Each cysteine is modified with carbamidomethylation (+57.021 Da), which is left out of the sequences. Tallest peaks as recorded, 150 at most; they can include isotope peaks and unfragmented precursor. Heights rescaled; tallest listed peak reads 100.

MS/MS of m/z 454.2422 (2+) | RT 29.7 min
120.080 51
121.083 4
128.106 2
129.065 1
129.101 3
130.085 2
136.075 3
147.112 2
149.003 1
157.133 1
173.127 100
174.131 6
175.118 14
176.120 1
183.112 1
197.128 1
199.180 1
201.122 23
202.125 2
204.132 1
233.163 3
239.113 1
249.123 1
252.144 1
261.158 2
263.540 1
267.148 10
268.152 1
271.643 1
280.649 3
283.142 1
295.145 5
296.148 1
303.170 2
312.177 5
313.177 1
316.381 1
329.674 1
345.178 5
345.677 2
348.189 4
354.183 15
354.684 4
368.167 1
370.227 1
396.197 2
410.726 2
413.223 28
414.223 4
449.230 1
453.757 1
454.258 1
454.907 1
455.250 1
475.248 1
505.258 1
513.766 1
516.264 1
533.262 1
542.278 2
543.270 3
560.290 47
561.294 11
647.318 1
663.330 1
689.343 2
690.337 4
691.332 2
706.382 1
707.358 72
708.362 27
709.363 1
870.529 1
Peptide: SLFFTHR, probability 99%
Modified residues: none; Formula: C43H62N12O10; Calculated mass: 906.4712 Da; Mass error: -1.5 ppm; Share of listed intensity explained: 92%; Bonds covered: 6 of 6; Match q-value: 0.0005; From protein: C-CAP/cofactor C-like domain-containing protein (cas-2, O02096)
Ions assigned: F immonium = 120.080, F immonium isotope = 121.083, a2 = 173.127, a2 isotope = 174.131, y1 = 175.118, y1 isotope = 176.120, b2-H2O = 183.112, b2 = 201.122, b2 isotope = 202.125, int. LF-CO = 233.163, int. TH = 239.113, int. FT = 249.123, int. LF = 261.158, int. FF-CO = 267.148, int. FF-CO isotope = 268.152, y4-H2O++ = 271.643, y4++ = 280.649, int. FF = 295.145, int. FF isotope = 296.148, y2 = 312.177, y2 isotope = 313.177, y5-H2O++ = 345.178, y5-H2O++ isotope = 345.677, b3 = 348.189, y5++ = 354.183, y5++ isotope = 354.684, y3-NH3 = 396.197, y6++ = 410.726, y3 = 413.223, y3 isotope = 414.223, y4-H2O = 542.278, y4-NH3 = 543.270, y4 = 560.290, y4 isotope = 561.294, y5-H2O = 689.343, y5-NH3 = 690.337, y5 = 707.358, y5 isotope = 708.362, y5 2nd isotope = 709.363

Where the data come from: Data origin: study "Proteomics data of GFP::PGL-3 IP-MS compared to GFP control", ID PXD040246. The material is from Caenorhabditis elegans. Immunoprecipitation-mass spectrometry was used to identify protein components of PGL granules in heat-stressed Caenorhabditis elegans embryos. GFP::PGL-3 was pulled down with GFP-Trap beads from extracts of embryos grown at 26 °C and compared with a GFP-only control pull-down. Conditions of this sample: material: embryos; treatment: heat stress (26 °C); extract: GFP-Trap immunoprecipitation. Proteolysis: trypsin. Instrument: Orbitrap Exploris 480; fragmentation: HCD.